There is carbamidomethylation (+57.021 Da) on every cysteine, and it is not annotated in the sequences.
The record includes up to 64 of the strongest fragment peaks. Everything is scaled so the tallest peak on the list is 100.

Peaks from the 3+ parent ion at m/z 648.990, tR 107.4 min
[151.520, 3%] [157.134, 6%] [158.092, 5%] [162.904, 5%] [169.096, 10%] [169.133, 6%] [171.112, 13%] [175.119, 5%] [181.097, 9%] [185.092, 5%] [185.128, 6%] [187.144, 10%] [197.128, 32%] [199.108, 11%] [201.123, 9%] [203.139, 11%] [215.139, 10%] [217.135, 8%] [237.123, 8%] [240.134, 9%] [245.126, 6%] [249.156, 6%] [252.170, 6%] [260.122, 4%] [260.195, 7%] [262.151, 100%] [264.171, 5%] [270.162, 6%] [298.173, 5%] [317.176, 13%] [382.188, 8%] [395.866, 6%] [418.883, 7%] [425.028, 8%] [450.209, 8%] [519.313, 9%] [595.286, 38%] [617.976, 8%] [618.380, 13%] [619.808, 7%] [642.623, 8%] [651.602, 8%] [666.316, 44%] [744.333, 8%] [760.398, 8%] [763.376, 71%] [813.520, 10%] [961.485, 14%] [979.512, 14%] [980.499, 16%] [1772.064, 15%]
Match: LAIEKYEGMFPAFADSR (confidence 90%)
Formula: C89H133N21O26S; Share of listed intensity explained: 45%; Backbone bonds with an ion: 6 of 16; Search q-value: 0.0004; Neutral mass: 1943.948 Da; Order taken from the database: L1-A2, I3-F10, F13-D15
Fragment annotation:
[151.520, 3%][unassigned] [157.134, 6%][a2] [158.092, 5%][y1-NH3] [162.904, 5%][unassigned] [169.096, 10%][int(PA)] [169.133, 6%][unassigned] [171.112, 13%][unassigned] [175.119, 5%][y1] [181.097, 9%][unassigned] [185.092, 5%][unassigned] [185.128, 6%][b2] [187.144, 10%][unassigned] [197.128, 32%][unassigned] [199.108, 11%][unassigned] [201.123, 9%][unassigned] [203.139, 11%][unassigned] [215.139, 10%][unassigned] [217.135, 8%][unassigned] [237.123, 8%][unassigned] [240.134, 9%][unassigned] [245.126, 6%][y2-NH3] [249.156, 6%][unassigned] [252.170, 6%][unassigned] [260.122, 4%][unassigned] [260.195, 7%][unassigned] [262.151, 100%][y2] [264.171, 5%][unassigned] [270.162, 6%][unassigned] [298.173, 5%][unassigned] [317.176, 13%][unassigned] [382.188, 8%][y7++] [395.866, 6%][unassigned] [418.883, 7%][unassigned] [425.028, 8%][unassigned] [450.209, 8%][unassigned] [519.313, 9%][unassigned] [595.286, 38%][y5] [617.976, 8%][unassigned] [618.380, 13%][unassigned] [619.808, 7%][unassigned] [642.623, 8%][unassigned] [651.602, 8%][unassigned] [666.316, 44%][y6] [744.333, 8%][unassigned] [760.398, 8%][unassigned] [763.376, 71%][y7] [813.520, 10%][unassigned] [961.485, 14%][unassigned] [979.512, 14%][unassigned] [980.499, 16%][unassigned] [1772.064, 15%][unassigned]

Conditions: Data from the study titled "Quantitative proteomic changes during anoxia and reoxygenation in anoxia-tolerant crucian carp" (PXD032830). The study asks how the proteome of the anoxia-tolerant crucian carp responds to anoxia and reoxygenation. Brain, heart and liver from fish kept in normoxia, five days of anoxia, or five days of anoxia plus one day of reoxygenation (six fish per group) were analysed by label-free proteomics. Sample conditions: organism: Carassius carassius. The protein sample was treated with trypsin for digestion. Note that the instrument was Q Exactive.